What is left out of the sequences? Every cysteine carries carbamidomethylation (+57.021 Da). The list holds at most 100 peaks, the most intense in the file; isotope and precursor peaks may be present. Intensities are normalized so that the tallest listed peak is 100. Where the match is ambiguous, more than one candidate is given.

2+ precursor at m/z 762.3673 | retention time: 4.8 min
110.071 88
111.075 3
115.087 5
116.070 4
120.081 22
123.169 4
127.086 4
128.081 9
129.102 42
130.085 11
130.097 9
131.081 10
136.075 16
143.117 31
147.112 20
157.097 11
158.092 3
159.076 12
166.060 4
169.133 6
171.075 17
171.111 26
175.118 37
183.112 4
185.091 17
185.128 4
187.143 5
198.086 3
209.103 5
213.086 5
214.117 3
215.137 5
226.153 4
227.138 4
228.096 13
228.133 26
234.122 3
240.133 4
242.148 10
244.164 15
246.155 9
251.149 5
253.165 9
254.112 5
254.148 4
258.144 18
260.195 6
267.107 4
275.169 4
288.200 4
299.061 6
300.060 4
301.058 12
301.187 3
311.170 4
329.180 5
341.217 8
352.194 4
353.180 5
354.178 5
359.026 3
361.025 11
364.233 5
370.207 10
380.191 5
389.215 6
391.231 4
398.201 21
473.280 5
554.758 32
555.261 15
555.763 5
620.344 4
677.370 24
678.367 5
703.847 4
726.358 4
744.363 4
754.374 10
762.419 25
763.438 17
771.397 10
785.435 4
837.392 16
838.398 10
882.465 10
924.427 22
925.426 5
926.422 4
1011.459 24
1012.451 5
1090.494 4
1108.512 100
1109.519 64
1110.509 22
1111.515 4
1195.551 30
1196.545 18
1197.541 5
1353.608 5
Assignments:
120.081  immonium F
131.081  int GT-28
143.117  a2
157.097  int SP-28
158.092  y1-17
159.076  int GT
171.111  b2
175.118  y1
185.091  int SP
228.133  b3
246.155  y2
301.187  a4
311.170  b4-18
329.180  b4
398.201  b5-18
473.280  y4
554.758  y10^2
555.261  y10^2+i
555.763  y10^2+2i
620.344  y5
677.370  y6
678.367  y6+i
837.392  y7
838.398  y7+i
924.427  y8
925.426  y8+i
926.422  y8+2i
1011.459  y9
1090.494  y10-18
1108.512  y10
1109.519  y10+i
1195.551  y11
1196.545  y11+i
1197.541  y11+2i
1353.608  y13
Rank 1: GLGTSPSSCGFQVAR
How sure: firm, 99%
Next best: none
Formula: C63H102N20O22S; Calculated mass: 1522.7198 Da; Precursor mass error: +0.1 ppm; Share of listed intensity explained: 52%; Bonds covered: 12 of 14; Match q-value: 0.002; Observed mass: 1522.720 Da

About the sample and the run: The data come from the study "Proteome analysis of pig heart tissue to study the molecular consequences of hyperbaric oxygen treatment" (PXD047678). The sample analysed here came from Sus scrofa domesticus. The sample: material: heart tissue (left ventricle); treatment: control (normobaric ventilation); extract: Triton X-100 soluble supernatant. The enzyme used for digestion was trypsin. MS2 spectra: HCD, acquired on Q Exactive.